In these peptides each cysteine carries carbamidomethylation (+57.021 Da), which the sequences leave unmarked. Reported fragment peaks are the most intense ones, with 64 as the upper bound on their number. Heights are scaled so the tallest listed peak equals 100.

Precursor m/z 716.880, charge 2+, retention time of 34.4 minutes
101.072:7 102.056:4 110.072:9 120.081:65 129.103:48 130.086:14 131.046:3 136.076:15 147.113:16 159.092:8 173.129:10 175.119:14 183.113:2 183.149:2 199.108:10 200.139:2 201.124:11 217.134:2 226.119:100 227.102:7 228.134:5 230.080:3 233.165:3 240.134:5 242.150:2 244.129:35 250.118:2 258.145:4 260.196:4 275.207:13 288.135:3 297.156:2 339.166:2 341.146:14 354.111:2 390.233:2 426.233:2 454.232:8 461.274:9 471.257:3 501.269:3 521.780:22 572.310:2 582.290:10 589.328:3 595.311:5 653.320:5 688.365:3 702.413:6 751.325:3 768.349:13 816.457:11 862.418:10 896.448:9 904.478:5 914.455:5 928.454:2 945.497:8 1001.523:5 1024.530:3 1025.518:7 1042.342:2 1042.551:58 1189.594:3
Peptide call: (carb)-SLFPENLQADKK (confidence 0.90)
Modifications: carbamylation on the N-terminus
Matched intensity: 74%
From protein: Unconventional myosin-Ie (MYO1E, Q12965)
Protein's organism: Homo sapiens
Observed mass: 1431.745 Da
Peak annotations: y1+ (147.113), y2+ (275.207), y3+ (390.233), y4+ (461.274), y5+ (589.328), y6+ (702.413), y7+ (816.457), y8+ (945.497), y9+ (1042.551), y9++ (521.780), y10++ (595.311), b1+ (131.046), b2+ (244.129), y1-H2O+ (129.103), y1-NH3+ (130.086), y5-NH3+ (572.310), y9-H2O+ (1024.530), b2-H2O+ (226.119), internal PE-CO (199.108), internal NL-CO (200.139), internal PE (227.102), internal NL (228.134), internal LQ (242.150), internal PEN (341.146), internal PENL (454.232), internal PENLQ (582.290), internal PENLQA (653.320), imm Q (101.072), imm E (102.056), imm F (120.081)

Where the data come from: Sample organism: Homo sapiens. Sample details: material: lung tissue; clinical group: lung squamous cell carcinoma tumor; method: label-free LC-MS/MS, Q Exactive, basic reversed-phase fractionation; fraction: bRPLC fraction 03. Protein digestion was performed with trypsin. The fragmentation method was HCD.